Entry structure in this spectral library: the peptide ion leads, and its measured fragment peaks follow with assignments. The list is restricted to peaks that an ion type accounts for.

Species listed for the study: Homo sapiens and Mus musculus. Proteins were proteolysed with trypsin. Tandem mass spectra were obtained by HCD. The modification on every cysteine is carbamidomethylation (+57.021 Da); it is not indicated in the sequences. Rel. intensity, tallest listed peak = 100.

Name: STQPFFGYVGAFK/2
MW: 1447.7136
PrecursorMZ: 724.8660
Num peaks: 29
101.07 100 Q immonium
120.08 45 F immonium
129.07 6 internal GA
129.10 16 y1-H2O
130.09 9 y1-NH3
136.08 22 Y immonium
147.11 17 y1
161.09 11 a2
171.08 65 b2-H2O
189.09 11 b2
212.10 10 internal TQ-H2O
217.13 21 internal PF-CO
228.13 5 internal VGA
230.11 5 internal TQ
245.13 17 internal PF
277.16 5 y2-NH3
294.18 14 y2
299.14 26 b3-H2O
392.20 4 internal PFF
422.24 22 y4
521.31 15 y5
566.80 4 y10^2+
612.28 10 internal PFFGY
684.37 8 y6
741.39 26 y7
888.46 26 y8
1035.53 14 y9
1132.58 62 y10
1137.54 7 b11-H2O
Assignment confidence: secure, 99%

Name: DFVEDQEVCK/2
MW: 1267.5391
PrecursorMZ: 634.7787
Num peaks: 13
101.07 48 Q immonium
102.06 22 E immonium
120.08 28 F immonium
129.10 70 y1-H2O
130.09 44 y1-NH3
147.11 91 y1
235.11 100 a2
263.10 51 b2
307.14 29 y2
406.21 9 y3
778.34 12 y6
907.38 29 y7
1006.45 14 y8
Assignment confidence: secure, 99%

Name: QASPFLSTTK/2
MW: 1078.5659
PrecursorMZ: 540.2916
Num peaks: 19
101.07 18 a1
120.08 100 F immonium
129.10 54 y1-H2O
130.09 30 y1-NH3
147.11 57 y1
172.11 24 a2
182.09 28 b2-H2O
183.08 15 b2-NH3
200.10 27 b2
248.16 24 y2
287.13 12 b3
397.23 29 y7^2+
436.24 36 y4
513.25 11 b5-H2O
531.28 26 precursor-H2O^2+
549.33 22 y5
696.40 25 y6
793.44 41 y7
880.47 24 y8
Assignment confidence: secure, 99%

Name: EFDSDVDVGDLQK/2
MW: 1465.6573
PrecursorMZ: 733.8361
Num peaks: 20
101.07 10 Q immonium
120.08 100 F immonium
129.10 34 y1-H2O
130.09 15 y1-NH3
147.11 33 y1
249.12 48 a2
258.15 11 y2-NH3
259.11 28 b2-H2O
275.17 9 y2
300.08 9 internal DSD-H2O
318.10 9 internal DSD
374.14 31 b3-H2O
388.26 14 y3
560.31 33 y5
659.37 22 y6
774.40 39 y7
873.46 33 y8
988.50 15 y9
1075.53 13 y10
1190.56 16 y11
Assignment confidence: secure, 99%

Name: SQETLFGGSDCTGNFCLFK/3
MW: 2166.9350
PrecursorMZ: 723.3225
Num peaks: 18
101.07 22 Q immonium
102.06 19 E immonium
120.08 100 F immonium
129.10 37 y1-H2O
130.09 25 y1-NH3
133.04 21 C(cam) immonium
147.11 46 y1
216.10 48 b2
277.16 15 y2-NH3
294.18 55 y2
317.11 11 internal GGSD
345.15 11 b3
559.28 13 b5
567.29 11 y4
714.37 14 y5
828.41 11 y6
885.43 36 y7
986.48 24 y8
Assignment confidence: secure, 99%